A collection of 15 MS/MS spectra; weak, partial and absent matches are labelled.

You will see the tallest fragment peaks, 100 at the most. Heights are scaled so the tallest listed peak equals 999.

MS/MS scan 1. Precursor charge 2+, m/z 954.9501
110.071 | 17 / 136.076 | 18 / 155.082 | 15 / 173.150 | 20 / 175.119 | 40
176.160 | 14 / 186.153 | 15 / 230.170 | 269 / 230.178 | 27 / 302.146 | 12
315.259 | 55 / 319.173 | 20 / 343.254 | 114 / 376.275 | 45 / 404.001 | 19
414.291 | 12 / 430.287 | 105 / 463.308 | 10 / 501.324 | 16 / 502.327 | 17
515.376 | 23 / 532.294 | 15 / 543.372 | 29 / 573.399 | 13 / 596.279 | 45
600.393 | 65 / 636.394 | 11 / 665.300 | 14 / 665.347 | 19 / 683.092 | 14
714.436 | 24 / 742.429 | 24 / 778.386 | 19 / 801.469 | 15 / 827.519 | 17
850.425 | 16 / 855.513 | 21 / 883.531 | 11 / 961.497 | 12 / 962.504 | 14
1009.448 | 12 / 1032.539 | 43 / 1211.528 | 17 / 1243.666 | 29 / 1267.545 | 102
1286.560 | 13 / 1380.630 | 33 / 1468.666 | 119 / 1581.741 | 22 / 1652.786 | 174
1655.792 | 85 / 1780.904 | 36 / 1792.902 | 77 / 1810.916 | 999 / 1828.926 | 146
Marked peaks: -
Sequence: no peptide assigned

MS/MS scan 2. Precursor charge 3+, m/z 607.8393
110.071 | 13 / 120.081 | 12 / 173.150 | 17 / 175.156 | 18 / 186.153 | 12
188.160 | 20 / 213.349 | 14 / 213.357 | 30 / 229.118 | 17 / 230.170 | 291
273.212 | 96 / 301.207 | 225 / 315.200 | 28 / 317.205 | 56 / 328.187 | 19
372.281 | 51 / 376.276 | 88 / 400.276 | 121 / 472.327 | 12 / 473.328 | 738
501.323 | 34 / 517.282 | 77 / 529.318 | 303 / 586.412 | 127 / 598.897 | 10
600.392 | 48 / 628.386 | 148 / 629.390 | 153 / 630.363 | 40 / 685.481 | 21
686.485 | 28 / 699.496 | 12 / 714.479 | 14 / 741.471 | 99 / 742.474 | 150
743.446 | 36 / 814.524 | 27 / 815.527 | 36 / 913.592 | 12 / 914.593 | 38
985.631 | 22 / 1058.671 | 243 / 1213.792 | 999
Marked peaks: -
Sequence: not identified

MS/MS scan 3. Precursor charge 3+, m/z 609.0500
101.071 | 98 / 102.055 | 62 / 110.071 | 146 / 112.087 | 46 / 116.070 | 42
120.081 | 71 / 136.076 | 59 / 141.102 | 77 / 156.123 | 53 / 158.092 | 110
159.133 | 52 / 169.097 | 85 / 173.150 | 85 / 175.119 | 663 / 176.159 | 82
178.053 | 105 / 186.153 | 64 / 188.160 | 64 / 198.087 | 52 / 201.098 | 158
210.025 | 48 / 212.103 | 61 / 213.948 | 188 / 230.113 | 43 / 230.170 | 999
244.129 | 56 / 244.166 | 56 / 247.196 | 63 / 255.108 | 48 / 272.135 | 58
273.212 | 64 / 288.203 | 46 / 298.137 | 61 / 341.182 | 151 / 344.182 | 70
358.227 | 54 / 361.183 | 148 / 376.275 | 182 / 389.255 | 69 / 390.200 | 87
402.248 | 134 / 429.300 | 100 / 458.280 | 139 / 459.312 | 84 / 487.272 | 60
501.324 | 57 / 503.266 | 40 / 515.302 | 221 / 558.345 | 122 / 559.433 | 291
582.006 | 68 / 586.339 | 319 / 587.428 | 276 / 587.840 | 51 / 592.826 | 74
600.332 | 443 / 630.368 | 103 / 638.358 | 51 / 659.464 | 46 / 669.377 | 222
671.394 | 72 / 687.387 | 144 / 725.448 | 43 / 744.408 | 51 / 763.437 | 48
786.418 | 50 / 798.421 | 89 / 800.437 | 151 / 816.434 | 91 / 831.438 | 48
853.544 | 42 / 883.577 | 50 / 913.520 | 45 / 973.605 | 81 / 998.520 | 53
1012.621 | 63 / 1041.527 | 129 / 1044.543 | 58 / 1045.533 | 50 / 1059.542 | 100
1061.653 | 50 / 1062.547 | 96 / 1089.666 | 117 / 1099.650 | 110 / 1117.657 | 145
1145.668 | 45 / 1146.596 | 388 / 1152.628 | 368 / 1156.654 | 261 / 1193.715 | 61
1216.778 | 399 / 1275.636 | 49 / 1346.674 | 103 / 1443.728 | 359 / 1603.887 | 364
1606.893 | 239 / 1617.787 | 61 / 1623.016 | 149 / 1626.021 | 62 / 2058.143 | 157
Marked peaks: -
Sequence: none found

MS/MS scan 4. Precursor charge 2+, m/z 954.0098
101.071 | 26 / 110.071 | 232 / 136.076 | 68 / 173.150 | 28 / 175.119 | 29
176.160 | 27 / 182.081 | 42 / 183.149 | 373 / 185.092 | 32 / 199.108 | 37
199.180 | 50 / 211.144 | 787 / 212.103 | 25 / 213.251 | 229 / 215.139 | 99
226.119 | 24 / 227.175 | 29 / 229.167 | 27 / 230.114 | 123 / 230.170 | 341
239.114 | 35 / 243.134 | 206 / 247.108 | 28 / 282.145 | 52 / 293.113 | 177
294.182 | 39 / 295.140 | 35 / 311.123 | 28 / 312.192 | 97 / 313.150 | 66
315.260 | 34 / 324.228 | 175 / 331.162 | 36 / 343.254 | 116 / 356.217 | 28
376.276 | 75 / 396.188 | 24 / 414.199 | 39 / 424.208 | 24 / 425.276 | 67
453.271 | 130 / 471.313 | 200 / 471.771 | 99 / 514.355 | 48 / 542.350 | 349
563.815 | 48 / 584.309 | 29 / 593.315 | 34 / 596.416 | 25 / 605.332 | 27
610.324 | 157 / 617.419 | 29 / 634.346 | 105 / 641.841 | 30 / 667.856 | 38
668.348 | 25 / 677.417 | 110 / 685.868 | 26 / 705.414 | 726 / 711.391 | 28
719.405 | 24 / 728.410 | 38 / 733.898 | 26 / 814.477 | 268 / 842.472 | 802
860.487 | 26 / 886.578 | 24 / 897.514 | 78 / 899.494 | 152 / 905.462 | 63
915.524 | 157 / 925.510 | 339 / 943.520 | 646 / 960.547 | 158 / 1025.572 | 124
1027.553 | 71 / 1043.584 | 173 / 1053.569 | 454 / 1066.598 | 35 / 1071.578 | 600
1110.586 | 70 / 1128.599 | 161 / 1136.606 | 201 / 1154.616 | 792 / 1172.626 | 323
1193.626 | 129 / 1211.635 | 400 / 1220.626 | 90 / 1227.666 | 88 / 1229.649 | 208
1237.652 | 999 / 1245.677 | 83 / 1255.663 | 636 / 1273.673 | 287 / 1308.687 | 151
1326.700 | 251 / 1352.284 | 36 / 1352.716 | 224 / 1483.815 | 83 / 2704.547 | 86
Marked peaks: -
Sequence: unassigned

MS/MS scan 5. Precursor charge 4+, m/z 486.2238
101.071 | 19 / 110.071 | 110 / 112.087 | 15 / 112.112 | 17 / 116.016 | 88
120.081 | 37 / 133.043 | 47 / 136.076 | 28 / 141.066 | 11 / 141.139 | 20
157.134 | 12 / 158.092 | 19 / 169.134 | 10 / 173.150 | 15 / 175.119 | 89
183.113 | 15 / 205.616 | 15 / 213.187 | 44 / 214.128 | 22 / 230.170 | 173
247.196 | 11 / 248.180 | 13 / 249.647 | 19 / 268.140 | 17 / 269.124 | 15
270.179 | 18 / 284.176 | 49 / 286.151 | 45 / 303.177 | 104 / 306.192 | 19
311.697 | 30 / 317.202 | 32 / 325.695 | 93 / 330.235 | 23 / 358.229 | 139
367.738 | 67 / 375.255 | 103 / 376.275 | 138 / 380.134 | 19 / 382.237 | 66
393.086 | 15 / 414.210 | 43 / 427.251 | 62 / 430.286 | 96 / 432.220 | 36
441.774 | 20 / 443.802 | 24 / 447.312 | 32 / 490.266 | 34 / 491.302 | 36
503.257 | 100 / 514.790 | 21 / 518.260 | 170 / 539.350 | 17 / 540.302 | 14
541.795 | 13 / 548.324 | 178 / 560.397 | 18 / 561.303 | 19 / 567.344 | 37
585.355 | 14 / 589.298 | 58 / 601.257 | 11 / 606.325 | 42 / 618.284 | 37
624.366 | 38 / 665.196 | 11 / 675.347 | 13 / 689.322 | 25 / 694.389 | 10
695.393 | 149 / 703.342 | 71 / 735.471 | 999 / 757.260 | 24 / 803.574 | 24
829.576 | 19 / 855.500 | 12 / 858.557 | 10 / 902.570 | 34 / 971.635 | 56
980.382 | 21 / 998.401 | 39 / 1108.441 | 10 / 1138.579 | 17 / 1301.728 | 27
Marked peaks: -
Sequence: unidentified

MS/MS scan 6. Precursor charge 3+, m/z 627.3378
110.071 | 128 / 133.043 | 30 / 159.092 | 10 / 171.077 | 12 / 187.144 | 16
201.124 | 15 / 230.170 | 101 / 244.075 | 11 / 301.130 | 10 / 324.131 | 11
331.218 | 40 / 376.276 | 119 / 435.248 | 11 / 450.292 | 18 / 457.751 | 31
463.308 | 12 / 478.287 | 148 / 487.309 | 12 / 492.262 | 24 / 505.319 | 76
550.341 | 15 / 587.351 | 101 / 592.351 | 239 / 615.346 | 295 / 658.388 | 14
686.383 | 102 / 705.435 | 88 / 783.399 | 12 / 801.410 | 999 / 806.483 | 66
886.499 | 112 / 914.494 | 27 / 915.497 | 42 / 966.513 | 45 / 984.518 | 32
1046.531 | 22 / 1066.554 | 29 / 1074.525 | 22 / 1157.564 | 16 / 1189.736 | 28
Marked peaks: -
Sequence: none found

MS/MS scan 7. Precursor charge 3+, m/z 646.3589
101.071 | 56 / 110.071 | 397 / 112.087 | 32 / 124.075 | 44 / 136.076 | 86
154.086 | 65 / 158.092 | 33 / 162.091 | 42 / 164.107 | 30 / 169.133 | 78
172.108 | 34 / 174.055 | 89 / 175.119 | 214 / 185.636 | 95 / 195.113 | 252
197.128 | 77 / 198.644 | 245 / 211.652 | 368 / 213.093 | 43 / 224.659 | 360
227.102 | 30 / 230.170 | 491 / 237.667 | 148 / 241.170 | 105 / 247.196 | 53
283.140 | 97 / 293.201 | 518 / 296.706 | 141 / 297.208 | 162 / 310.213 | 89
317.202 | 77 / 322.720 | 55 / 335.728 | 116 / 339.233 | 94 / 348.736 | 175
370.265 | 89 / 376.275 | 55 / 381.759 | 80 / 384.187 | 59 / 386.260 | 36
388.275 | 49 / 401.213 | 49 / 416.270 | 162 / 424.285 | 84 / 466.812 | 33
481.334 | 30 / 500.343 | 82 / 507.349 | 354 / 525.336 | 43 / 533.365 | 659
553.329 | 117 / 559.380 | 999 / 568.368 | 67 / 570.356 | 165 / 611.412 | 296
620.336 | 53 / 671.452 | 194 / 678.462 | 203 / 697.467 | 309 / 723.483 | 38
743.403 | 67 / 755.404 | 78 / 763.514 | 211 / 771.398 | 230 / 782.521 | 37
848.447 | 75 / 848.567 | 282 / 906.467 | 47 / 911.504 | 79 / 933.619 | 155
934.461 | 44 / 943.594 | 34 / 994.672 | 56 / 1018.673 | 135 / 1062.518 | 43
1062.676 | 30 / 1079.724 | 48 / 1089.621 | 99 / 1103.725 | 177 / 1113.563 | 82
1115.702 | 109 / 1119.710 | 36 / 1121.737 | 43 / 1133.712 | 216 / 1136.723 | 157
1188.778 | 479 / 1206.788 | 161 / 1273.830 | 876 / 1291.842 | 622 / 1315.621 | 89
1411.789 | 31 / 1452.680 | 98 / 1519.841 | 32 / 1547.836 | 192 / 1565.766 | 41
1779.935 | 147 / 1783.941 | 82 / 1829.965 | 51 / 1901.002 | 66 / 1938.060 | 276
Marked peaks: -
Sequence: not identified

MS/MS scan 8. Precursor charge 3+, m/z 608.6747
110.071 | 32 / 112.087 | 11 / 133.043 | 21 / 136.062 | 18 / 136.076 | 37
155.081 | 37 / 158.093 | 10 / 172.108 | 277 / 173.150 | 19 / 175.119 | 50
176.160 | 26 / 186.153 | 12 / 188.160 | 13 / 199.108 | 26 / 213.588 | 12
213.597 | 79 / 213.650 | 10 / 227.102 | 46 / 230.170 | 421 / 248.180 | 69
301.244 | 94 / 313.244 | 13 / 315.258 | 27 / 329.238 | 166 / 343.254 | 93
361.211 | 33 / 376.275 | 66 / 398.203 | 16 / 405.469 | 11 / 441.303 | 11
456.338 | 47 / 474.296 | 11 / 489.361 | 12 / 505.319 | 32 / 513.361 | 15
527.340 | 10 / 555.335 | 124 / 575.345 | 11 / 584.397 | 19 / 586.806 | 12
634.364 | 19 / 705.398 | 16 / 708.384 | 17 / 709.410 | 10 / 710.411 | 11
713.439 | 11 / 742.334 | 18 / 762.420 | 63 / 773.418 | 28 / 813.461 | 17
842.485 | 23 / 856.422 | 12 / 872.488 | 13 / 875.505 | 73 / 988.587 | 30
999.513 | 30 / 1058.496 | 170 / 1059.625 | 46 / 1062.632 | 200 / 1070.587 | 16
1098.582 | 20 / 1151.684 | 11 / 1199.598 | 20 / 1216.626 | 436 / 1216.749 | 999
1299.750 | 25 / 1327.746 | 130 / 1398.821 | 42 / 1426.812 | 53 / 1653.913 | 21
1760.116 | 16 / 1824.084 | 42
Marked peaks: -
Sequence: none found

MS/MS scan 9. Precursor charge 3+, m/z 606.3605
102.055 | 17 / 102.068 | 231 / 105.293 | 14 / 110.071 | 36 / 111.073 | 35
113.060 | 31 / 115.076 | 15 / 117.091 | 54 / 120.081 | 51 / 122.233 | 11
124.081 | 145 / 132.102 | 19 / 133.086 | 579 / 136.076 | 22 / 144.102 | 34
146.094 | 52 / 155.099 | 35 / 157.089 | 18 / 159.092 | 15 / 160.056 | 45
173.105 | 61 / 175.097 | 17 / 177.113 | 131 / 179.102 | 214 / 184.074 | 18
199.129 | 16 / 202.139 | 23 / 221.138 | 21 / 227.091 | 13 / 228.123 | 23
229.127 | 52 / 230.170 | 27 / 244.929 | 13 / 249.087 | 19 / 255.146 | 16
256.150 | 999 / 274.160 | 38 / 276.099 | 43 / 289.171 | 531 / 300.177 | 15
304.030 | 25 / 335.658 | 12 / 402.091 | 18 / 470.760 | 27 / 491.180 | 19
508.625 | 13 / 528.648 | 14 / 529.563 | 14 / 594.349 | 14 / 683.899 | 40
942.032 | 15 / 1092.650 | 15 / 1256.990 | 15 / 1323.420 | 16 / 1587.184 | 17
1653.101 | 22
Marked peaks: -
Sequence: none found

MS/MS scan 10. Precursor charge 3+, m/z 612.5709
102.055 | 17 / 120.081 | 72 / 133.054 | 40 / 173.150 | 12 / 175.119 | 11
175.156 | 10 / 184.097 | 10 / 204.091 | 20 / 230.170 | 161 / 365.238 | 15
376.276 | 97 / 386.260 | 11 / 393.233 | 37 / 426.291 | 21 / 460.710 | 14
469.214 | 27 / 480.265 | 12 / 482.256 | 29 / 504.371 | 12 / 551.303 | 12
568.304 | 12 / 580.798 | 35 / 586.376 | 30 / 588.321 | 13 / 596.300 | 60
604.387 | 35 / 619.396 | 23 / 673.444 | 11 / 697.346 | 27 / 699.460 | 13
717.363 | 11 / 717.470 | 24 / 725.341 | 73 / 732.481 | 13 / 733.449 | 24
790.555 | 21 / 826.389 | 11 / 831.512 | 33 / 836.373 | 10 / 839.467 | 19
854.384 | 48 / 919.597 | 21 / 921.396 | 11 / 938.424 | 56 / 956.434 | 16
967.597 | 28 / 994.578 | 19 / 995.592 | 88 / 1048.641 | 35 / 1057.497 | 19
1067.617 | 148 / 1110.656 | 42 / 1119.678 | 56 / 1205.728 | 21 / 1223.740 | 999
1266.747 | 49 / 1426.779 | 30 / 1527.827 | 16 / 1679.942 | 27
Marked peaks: -
Sequence: unassigned

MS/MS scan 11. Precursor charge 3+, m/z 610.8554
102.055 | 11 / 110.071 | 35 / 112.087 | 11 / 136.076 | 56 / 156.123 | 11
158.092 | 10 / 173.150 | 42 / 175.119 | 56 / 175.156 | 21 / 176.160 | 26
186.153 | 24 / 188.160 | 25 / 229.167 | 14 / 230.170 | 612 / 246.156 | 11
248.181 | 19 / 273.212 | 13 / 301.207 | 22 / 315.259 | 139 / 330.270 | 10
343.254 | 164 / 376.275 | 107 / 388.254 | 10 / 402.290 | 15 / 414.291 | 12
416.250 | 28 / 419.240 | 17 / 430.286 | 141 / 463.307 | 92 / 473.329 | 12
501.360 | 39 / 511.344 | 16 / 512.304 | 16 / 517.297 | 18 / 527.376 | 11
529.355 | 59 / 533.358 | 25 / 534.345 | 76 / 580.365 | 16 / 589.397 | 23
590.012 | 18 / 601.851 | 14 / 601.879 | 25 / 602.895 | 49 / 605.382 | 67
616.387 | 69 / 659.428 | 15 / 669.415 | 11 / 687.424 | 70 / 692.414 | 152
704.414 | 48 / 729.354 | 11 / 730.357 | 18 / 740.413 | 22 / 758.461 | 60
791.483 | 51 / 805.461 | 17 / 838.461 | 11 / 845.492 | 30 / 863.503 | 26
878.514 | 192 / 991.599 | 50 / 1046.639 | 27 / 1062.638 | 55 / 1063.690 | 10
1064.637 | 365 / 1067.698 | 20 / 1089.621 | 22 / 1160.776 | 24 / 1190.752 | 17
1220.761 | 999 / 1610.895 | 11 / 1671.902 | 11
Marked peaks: -
Sequence: unassigned

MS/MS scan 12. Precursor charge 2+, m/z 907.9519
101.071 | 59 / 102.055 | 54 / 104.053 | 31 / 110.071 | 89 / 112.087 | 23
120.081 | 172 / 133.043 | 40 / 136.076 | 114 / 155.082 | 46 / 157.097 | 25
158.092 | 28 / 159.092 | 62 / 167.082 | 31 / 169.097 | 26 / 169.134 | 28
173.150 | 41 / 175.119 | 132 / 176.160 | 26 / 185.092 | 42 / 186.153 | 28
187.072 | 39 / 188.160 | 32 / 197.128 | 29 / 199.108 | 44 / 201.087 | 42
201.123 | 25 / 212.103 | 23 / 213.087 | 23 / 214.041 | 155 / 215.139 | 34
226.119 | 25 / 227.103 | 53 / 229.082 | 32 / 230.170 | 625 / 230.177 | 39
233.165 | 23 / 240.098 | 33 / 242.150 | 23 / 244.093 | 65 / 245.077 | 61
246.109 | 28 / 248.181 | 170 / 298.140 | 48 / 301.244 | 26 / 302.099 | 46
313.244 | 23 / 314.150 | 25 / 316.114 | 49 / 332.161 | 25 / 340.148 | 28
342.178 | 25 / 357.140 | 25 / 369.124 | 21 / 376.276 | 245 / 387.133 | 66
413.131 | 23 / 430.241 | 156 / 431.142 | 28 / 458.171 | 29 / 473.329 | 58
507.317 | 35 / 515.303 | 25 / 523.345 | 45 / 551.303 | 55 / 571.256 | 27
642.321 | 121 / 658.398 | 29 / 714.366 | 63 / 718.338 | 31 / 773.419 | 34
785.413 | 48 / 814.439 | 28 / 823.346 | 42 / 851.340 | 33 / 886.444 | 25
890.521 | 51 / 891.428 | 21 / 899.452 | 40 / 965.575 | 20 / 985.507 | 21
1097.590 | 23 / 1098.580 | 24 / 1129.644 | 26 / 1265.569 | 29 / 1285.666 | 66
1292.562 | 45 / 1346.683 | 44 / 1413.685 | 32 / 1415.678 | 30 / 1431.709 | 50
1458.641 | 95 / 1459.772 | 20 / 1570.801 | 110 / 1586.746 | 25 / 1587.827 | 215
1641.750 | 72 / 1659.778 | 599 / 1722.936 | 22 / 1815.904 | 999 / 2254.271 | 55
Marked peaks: -
Sequence: no confident match

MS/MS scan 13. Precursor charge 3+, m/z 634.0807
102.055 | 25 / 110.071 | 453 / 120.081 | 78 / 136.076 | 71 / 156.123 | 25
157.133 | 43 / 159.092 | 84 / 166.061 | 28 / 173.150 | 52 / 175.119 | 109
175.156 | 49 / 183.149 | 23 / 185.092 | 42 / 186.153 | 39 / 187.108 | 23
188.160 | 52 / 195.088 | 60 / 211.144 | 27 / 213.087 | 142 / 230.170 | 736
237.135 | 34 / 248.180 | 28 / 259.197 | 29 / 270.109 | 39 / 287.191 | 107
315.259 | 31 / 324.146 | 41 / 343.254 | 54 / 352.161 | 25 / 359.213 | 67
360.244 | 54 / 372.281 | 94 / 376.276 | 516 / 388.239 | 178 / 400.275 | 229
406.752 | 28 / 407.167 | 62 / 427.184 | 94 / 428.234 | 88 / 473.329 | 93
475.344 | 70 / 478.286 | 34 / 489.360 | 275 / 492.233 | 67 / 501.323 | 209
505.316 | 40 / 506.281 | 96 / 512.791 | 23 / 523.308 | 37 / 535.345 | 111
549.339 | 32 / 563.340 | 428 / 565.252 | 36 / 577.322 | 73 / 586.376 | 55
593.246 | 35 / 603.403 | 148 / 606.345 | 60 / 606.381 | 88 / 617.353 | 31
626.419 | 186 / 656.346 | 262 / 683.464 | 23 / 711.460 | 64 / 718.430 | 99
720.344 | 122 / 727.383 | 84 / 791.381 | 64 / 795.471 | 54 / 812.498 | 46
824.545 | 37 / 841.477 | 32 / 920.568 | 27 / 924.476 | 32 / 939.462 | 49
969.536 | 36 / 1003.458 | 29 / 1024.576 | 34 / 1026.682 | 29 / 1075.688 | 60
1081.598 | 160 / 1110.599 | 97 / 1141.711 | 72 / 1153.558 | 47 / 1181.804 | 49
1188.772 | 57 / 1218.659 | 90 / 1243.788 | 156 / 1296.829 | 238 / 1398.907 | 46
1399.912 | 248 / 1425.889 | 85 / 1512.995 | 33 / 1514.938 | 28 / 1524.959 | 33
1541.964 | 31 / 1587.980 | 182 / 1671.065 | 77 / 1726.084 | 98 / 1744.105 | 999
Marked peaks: -
Sequence: not identified

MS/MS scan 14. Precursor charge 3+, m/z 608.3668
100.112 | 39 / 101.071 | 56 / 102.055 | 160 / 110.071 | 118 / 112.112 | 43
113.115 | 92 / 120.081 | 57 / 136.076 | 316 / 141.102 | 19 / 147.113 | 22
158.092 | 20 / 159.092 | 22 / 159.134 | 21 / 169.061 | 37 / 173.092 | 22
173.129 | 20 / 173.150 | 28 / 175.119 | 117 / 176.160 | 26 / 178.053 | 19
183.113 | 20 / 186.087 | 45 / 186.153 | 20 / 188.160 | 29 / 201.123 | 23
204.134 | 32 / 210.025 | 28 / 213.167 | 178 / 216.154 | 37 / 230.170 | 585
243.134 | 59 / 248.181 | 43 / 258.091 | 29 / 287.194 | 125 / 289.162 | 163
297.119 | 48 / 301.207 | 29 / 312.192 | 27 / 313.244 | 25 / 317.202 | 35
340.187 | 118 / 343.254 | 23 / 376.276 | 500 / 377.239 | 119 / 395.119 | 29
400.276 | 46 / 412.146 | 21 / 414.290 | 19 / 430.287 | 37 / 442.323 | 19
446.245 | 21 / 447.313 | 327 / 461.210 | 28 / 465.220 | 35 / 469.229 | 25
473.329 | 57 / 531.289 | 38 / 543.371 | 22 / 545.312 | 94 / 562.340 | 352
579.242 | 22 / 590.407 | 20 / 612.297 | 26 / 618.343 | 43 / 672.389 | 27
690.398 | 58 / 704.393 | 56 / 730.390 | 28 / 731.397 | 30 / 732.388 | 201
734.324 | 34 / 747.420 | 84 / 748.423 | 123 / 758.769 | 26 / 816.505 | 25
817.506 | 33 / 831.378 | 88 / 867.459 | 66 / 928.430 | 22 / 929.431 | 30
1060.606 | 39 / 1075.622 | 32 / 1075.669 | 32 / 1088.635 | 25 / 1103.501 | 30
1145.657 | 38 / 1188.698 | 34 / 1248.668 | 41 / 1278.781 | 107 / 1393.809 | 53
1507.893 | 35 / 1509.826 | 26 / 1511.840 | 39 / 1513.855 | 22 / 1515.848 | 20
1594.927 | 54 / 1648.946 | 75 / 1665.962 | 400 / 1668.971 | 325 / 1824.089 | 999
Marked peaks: -
Sequence: unassigned

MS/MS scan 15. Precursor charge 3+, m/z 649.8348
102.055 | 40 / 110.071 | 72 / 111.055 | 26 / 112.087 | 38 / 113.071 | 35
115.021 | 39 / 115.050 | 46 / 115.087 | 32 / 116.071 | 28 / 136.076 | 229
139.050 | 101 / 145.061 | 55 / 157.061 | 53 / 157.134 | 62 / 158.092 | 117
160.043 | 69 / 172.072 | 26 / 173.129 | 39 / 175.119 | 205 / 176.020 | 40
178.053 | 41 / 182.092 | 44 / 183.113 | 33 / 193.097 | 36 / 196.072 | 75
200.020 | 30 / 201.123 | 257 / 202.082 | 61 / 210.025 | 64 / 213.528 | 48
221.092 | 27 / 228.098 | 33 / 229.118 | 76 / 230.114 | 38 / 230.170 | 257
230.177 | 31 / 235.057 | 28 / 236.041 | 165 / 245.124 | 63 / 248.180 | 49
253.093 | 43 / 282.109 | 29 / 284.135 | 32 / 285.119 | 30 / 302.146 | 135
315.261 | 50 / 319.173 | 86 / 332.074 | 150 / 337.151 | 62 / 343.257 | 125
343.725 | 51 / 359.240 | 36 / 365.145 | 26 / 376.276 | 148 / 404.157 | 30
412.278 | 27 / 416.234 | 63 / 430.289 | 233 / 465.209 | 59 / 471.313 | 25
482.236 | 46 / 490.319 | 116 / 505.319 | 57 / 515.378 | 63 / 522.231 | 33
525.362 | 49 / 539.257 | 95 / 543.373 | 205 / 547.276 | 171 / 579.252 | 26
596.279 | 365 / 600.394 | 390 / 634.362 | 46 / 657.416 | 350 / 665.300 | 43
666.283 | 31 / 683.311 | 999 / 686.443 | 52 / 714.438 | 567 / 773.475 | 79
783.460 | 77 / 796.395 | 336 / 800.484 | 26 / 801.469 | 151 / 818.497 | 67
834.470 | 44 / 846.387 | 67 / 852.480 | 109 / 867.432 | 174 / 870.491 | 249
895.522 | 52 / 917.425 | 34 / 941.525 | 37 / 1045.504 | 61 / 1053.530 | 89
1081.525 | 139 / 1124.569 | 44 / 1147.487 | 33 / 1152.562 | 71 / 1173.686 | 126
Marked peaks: -
Sequence: no reliable match

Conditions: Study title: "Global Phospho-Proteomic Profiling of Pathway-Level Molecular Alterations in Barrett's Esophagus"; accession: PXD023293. Taxon: Homo sapiens. The protease used was trypsin. Acquired on Q Exactive HF-X. Fragment m/z values are singly charged equivalents where a charge could be assigned, and as recorded otherwise.